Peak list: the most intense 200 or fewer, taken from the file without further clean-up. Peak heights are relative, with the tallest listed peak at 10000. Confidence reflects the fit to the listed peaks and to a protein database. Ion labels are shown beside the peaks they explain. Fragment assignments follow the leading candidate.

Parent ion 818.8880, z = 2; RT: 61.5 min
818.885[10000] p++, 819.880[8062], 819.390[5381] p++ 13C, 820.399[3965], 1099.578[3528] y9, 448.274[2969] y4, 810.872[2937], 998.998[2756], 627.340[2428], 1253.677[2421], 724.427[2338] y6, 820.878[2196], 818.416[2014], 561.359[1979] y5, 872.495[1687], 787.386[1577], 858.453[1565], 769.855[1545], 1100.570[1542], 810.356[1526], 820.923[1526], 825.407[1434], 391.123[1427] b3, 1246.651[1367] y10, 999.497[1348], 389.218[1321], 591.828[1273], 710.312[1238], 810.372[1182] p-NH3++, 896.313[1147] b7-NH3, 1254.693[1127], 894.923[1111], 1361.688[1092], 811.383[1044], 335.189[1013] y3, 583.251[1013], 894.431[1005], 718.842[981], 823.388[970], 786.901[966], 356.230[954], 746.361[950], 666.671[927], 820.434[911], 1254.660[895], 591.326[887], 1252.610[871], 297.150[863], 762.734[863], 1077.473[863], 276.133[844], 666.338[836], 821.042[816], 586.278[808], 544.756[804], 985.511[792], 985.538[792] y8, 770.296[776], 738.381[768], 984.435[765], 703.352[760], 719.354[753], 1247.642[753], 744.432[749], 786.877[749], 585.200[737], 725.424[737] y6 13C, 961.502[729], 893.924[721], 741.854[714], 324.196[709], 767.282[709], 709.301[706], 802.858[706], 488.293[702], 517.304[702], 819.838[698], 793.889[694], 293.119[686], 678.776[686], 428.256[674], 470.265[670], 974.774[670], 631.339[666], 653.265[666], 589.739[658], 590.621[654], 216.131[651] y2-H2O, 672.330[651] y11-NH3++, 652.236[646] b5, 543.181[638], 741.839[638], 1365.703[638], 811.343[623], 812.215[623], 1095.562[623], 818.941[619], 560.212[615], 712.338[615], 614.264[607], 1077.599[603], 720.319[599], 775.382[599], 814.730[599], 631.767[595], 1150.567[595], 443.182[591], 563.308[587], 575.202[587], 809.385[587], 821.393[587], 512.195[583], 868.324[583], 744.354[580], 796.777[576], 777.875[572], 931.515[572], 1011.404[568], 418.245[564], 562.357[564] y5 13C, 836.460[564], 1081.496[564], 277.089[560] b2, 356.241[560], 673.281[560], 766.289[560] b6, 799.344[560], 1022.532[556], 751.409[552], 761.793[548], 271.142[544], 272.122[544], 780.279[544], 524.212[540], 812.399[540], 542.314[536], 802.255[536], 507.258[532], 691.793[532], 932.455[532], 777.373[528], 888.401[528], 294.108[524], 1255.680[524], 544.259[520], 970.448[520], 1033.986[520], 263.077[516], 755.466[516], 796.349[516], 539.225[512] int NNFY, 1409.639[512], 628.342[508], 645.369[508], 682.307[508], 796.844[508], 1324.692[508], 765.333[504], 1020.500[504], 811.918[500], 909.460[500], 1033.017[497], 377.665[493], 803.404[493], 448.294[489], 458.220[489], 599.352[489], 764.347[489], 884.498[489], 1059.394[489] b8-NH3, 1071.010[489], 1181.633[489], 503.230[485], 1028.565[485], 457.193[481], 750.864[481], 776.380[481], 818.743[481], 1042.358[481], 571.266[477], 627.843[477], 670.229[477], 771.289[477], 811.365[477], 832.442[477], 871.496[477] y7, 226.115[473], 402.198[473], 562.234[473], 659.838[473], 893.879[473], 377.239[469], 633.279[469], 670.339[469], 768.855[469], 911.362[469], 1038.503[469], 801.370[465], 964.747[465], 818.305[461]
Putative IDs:
#1 M[Oxidation]ENFNNFYILTSK (confidence 0.99)
Modifications: oxidation on M1 | Formula: C74H109N17O23S | Share of listed intensity explained: 21% | Bonds covered: 9 of 12 | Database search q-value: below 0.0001
Likely also present: GVNLPGAAVDLPAVSEK, 2+, precursor 818.94. Ions: b3 at 271.142, y8 at 858.453, y10 at 1028.565, y13 at 1253.677

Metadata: The sample was prepared from Homo sapiens. Experimental condition: material: esophagogastric junction tissue. Cleavage enzyme: trypsin. Mass spectrometer used: autoflex.